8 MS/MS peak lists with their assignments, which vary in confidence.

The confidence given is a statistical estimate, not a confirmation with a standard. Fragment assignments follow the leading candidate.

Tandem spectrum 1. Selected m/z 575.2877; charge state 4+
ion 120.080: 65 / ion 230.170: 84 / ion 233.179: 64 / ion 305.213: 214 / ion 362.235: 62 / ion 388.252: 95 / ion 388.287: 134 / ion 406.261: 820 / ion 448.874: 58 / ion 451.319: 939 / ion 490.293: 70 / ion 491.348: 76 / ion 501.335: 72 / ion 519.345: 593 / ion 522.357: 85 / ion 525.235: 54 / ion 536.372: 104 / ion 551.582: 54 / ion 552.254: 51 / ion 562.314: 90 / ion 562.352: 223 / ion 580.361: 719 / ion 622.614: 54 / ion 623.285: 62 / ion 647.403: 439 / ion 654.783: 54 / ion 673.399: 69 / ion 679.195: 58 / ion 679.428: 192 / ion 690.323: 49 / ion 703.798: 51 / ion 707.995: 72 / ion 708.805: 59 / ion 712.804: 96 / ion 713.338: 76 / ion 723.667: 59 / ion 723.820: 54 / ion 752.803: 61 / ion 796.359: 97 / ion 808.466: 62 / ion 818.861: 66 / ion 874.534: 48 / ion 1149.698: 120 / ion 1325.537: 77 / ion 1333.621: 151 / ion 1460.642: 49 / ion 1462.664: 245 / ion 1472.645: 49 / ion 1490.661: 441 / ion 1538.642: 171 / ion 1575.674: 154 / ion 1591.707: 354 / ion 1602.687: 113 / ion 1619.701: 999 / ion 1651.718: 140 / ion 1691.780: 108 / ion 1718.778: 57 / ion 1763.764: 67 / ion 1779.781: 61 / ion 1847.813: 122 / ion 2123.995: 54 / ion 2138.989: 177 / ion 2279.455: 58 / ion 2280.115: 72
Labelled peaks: {"451.319": "y1 +K[+304.2071]", "580.361": "y2 +E", "679.428": "y3 +V", "808.466": "y4 +E", "1325.537": "y8", "712.804": "y9++ +V", "1538.642": "y10 +N", "1651.718": "y11 +L", "1779.781": "y12 +Q", "406.261": "b1 +[+304.2071]-T", "519.345": "b2 +I", "647.403": "b3 +Q", "874.534": "b5 +LN", "1490.661": "b10", "1619.701": "b11 +E", "1718.778": "b12 +V", "1847.813": "b13 +E", "562.352": "y2-H2O", "703.798": "y9-H2O++", "501.335": "b2-H2O", "1472.645": "b10-H2O", "1602.687": "b11-NH3", "491.348": "a2", "1462.664": "a10", "1591.707": "a11", "305.213": "cleaved tag"}
Interpretation: [TMTpro]-TIQLNVC[Methylthio]NSEEVEK[TMTpro] plus a calcium ion in place of two protons (+37.947 Da), site not determined
ID confidence: 40%
Close rivals: another sequence or form - 60%

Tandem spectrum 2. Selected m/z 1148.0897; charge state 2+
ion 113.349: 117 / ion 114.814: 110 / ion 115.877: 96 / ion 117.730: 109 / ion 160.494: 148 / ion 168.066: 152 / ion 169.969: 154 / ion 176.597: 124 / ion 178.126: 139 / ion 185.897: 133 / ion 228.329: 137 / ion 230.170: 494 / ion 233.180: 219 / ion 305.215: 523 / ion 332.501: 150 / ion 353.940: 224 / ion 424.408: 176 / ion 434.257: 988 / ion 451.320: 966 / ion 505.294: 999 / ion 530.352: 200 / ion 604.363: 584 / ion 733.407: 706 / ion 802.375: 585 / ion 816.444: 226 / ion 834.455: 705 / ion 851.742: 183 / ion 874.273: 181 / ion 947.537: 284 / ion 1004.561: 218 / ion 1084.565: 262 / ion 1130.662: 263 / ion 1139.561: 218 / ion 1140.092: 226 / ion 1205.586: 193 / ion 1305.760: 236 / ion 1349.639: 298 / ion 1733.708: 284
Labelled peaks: {"451.320": "y1 +K[+304.2071]", "802.375": "y4 +C[+45.9877]SD", "434.257": "b1 +[+304.2071]-E", "505.294": "b2 +A", "604.363": "b3 +V", "733.407": "b4 +E", "834.455": "b5 +T", "947.537": "b6 +L", "1004.561": "b7 +G", "816.444": "b5-H2O", "305.215": "cleaved tag"}
Interpretation: [+304.2071]-EAVETLGSTSTIC[+45.9877]SDK[+304.2071]
ID confidence: 90%
Close rivals: nothing close

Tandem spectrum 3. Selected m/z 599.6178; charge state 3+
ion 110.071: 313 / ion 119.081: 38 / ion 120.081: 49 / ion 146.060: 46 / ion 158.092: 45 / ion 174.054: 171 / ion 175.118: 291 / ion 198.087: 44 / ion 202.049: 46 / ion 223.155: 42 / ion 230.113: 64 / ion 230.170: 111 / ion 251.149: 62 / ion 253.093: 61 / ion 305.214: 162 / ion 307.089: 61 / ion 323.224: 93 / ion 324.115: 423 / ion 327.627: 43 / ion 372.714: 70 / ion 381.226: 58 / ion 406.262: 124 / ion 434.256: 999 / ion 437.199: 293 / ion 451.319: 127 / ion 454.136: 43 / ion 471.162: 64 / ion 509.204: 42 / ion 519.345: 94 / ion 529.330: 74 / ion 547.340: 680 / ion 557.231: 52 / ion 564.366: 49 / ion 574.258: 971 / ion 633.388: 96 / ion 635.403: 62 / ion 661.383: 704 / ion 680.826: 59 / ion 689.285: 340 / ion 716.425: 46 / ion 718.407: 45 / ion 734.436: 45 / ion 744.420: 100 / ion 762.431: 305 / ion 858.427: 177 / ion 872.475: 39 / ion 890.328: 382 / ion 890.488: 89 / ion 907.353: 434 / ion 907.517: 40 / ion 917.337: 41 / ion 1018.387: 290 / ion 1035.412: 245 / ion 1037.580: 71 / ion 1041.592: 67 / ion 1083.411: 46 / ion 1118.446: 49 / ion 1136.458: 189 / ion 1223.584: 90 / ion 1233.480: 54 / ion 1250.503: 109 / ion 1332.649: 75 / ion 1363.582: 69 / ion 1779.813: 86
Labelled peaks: {"175.118": "y1 +R", "324.115": "y2 +C[+45.9877]", "437.199": "y3 +I", "574.258": "y4 +H", "689.285": "y5 +D", "907.353": "y6 +W[+31.9898]", "1035.412": "y7 +Q", "1136.458": "y8 +T", "1250.503": "y9 +N", "1363.582": "y10 +L", "434.256": "b1 +[+304.2071]-E", "547.340": "b2 +L", "661.383": "b3 +N", "762.431": "b4 +T", "890.488": "b5 +Q", "1223.584": "b7 +W[+31.9898]D", "680.826": "b8++ +H", "158.092": "y1-NH3", "307.089": "y2-NH3", "557.231": "y4-NH3", "890.328": "y6-NH3", "1018.387": "y7-NH3", "509.204": "y7-H2O++", "1118.446": "y8-H2O", "1233.480": "y9-NH3", "529.330": "b2-H2O", "744.420": "b4-H2O", "872.475": "b5-H2O", "406.262": "a1", "519.345": "a2", "633.388": "a3", "734.436": "a4", "223.155": "int(HI-CO)", "230.113": "int(TQ)", "251.149": "int(HI)", "253.093": "int(DH)", "471.162": "int(W[+31.9898]DH)", "110.071": "Imm-H", "305.214": "cleaved tag"}
Interpretation: [+304.2071]-ELNTQW[+31.9898]DHIC[+45.9877]R
ID confidence: 40%
Close rivals: another sequence or form - 60%

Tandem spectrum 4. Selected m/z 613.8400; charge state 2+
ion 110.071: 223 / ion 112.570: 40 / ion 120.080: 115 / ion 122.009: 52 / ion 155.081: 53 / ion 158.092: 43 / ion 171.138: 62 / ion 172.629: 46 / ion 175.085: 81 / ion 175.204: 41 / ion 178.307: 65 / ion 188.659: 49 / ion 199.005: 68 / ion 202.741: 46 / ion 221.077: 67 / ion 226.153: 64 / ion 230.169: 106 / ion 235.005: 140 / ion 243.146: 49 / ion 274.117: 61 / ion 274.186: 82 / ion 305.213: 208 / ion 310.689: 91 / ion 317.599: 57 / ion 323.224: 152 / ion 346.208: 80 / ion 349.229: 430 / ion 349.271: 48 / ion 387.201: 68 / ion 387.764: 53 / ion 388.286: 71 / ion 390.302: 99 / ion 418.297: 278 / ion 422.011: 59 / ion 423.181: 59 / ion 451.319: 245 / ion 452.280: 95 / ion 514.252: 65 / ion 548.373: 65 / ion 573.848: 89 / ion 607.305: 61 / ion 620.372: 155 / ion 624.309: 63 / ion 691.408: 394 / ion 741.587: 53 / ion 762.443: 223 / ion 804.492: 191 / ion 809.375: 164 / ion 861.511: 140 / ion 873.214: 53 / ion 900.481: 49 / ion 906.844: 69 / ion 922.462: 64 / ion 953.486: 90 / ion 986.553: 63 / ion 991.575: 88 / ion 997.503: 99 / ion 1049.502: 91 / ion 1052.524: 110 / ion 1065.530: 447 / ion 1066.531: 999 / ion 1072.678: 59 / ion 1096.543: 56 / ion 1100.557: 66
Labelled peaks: {"274.186": "y2 +VR", "423.181": "y3 +C[+45.9877]", "607.305": "y5 +AI", "809.375": "y6 +W[+15.9949]", "418.297": "b1 +[+304.2071]-I", "620.372": "b2 +W[+15.9949]", "691.408": "b3 +A", "804.492": "b4 +I", "953.486": "b5 +C[+45.9877]", "158.092": "y1-NH3", "390.302": "a1", "387.201": "int(W[+15.9949]AI)", "305.213": "cleaved tag"}
Interpretation: [+304.2071]-IW[+15.9949]AIC[+45.9877]VR
ID confidence: 40%
Close rivals: another sequence or form - 60%

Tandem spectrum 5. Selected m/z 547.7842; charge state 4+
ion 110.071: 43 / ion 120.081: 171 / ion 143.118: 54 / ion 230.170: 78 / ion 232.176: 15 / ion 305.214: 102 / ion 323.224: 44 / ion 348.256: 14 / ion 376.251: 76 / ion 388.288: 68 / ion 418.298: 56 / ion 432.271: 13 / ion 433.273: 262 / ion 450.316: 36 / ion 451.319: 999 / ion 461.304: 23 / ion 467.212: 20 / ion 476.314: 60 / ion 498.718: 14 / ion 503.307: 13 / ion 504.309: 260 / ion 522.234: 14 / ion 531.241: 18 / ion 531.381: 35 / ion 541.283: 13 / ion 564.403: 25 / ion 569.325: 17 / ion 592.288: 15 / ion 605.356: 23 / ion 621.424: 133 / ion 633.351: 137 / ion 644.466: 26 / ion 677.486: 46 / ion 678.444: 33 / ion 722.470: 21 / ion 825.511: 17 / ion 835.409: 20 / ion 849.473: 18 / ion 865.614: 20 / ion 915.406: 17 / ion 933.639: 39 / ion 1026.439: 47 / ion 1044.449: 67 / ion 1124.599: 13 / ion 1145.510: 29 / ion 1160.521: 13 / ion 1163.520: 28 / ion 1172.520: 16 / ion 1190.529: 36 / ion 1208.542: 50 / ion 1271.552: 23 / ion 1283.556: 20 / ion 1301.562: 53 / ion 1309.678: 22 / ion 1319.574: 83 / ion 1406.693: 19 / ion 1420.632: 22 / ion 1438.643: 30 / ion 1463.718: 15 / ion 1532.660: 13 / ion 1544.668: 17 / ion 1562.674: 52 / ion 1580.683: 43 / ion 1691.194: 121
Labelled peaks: {"451.319": "y1 +K[TMTpro]", "564.403": "y2 +I", "621.424": "y3 +G", "722.470": "y4 +T", "376.251": "b1 +[TMTpro]-A", "433.273": "b2 +G", "504.309": "b3 +A", "633.351": "b4 +E", "1044.449": "b8", "1319.574": "b10 +FQ", "1026.439": "b8-H2O", "1301.562": "b10-H2O", "348.256": "a1", "476.314": "a3", "605.356": "a4", "120.081": "Imm-F", "305.214": "cleaved tag"}
Interpretation: [TMTpro]-AGAESDGQFQFTGIK[TMTpro] with an aluminium ion in place of three protons (+23.958 Da) (unlocalised)
ID confidence: 90%
Close rivals: nothing close

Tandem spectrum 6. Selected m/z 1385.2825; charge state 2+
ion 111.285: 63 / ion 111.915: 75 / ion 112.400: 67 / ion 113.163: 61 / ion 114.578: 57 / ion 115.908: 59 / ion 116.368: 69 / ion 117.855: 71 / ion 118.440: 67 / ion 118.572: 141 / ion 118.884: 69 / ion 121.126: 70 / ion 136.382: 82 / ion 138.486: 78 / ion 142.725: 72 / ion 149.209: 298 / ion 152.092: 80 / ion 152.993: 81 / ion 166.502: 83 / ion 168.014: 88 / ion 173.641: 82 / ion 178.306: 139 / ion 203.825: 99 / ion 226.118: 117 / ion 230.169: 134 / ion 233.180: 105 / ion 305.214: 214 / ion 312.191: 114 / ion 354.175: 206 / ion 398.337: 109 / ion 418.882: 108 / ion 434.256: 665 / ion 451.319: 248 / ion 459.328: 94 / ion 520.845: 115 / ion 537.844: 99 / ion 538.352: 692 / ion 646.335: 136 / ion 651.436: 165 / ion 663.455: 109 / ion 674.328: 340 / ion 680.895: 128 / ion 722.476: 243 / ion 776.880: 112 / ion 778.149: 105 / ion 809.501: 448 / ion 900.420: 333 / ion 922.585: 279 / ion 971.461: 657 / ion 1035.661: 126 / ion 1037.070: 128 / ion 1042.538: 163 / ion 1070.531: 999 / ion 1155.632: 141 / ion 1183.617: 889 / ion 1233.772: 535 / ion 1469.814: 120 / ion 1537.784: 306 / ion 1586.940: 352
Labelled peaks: {"451.319": "y1 +K[TMTpro]", "538.352": "y2 +S", "651.436": "y3 +I", "722.476": "y4 +A", "809.501": "y5 +S", "922.585": "y6 +I", "1035.661": "y7 +L", "1233.772": "y9 +PT", "1586.940": "y13", "434.256": "b1 +[TMTpro]-E", "674.328": "b3 +E[Dehydrated]E", "900.420": "b5 +PE", "971.461": "b6 +A", "1070.531": "b7 +V", "1183.617": "b8 +L", "646.335": "a3", "1042.538": "a7", "226.118": "int(QP)", "312.191": "int(PTL)", "354.175": "int(PGAQ)", "305.214": "cleaved tag"}
Interpretation: [TMTpro]-EE[Dehydrated]EPEAVLPGAQPTLISAISK[TMTpro]
ID confidence: 45%
Close rivals: [TMTpro]-EEE[Dehydrated]PEAVLPGAQPTLISAISK[TMTpro] - 45%; another sequence or form - 10%
The peaks do not settle the modification site.

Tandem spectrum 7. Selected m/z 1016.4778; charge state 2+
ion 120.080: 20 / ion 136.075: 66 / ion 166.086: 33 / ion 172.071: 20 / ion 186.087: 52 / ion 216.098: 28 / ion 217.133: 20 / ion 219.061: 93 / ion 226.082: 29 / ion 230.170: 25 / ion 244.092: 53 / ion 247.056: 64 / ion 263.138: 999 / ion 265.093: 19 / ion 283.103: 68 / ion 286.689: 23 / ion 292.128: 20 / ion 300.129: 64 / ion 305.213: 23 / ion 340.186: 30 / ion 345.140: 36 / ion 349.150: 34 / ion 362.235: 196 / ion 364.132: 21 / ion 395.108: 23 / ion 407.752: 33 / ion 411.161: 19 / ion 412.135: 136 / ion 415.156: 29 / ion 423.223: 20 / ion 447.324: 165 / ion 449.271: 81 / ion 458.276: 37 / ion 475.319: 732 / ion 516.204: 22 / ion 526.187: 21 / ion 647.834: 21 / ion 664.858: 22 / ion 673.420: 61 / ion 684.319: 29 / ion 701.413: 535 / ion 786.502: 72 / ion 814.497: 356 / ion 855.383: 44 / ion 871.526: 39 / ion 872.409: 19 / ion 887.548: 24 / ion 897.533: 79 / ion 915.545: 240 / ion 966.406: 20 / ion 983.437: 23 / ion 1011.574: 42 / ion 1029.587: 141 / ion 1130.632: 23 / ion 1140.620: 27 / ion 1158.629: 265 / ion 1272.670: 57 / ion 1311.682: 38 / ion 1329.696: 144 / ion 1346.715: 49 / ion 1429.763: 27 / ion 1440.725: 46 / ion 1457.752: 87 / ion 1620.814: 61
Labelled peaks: {"166.086": "y1 +F", "263.138": "y2 +P", "412.135": "y3 +C[+45.9877]", "362.235": "b1 +[+304.2071]-G", "475.319": "b2 +L", "701.413": "b4 +PE", "814.497": "b5 +L", "915.545": "b6 +T", "1029.587": "b7 +N", "1158.629": "b8 +E", "1272.670": "b9 +N", "1329.696": "b10 +G", "1457.752": "b11 +Q", "1620.814": "b12 +Y", "897.533": "b6-H2O", "1011.574": "b7-H2O", "1140.620": "b8-H2O", "1311.682": "b10-H2O", "1440.725": "b11-NH3", "447.324": "a2", "673.420": "a4", "786.502": "a5", "887.548": "a6", "1130.632": "a8", "1429.763": "a11", "172.071": "int(NG)", "186.087": "int(GQ)", "216.098": "int(TN)", "219.061": "int(C[+45.9877]P-CO)", "226.082": "int(NE-H2O)", "244.092": "int(NE)", "247.056": "int(C[+45.9877]P)", "292.128": "int(QY)", "300.129": "int(NGQ)", "340.186": "int(LPE)", "345.140": "int(TNE)", "349.150": "int(GQY)", "415.156": "int(NENG)", "684.319": "int(PELTNE)", "120.080": "Imm-F", "136.075": "Imm-Y", "305.213": "cleaved tag"}
Interpretation: [+304.2071]-GLPELTNENGQYC[+45.9877]PF
ID confidence: 90%
Close rivals: nothing close

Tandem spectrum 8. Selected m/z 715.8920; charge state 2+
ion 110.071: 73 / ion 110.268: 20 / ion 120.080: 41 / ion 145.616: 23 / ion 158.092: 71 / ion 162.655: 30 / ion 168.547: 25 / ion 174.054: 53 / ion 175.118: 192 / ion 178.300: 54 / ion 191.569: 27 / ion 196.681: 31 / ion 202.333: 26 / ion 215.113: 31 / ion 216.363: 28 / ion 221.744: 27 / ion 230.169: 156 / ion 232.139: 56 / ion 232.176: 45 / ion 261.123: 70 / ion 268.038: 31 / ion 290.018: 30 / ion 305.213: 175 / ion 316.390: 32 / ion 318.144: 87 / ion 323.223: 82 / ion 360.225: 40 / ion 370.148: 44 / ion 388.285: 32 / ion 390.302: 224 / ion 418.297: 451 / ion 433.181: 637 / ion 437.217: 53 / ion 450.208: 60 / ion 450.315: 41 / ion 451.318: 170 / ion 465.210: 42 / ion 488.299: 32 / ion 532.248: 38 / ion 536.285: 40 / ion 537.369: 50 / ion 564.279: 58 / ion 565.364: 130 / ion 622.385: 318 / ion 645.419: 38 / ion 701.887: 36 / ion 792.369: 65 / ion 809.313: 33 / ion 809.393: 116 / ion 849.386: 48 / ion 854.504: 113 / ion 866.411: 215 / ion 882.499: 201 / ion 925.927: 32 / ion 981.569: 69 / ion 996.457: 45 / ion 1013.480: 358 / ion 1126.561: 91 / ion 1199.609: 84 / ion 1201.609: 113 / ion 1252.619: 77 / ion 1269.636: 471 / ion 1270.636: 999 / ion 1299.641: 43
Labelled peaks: {"175.118": "y1 +R", "232.139": "y2 +G", "450.208": "y3 +W[Dioxidation]", "809.393": "y6 +PYV", "866.411": "y7 +G", "1013.480": "y8 +F", "418.297": "b1 +[TMTpro]-L", "565.364": "b2 +F", "622.385": "b3 +G", "882.499": "b5 +PY", "981.569": "b6 +V", "158.092": "y1-NH3", "215.113": "y2-NH3", "433.181": "y3-NH3", "532.248": "y4-NH3", "792.369": "y6-NH3", "849.386": "y7-NH3", "996.457": "y8-NH3", "390.302": "a1", "537.369": "a2", "854.504": "a5", "261.123": "int(PY)", "318.144": "int(VW[Dioxidation])", "465.210": "int(FGPY)", "120.080": "Imm-F", "305.213": "cleaved tag"}
Interpretation: [TMTpro]-LFGPYVW[Dioxidation]GR
ID confidence: 90%
Close rivals: nothing close

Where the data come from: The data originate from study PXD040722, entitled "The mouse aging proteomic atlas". The sample is from Mus musculus. Proteolysis: trypsin. Instrument for these spectra: Orbitrap Fusion Lumos.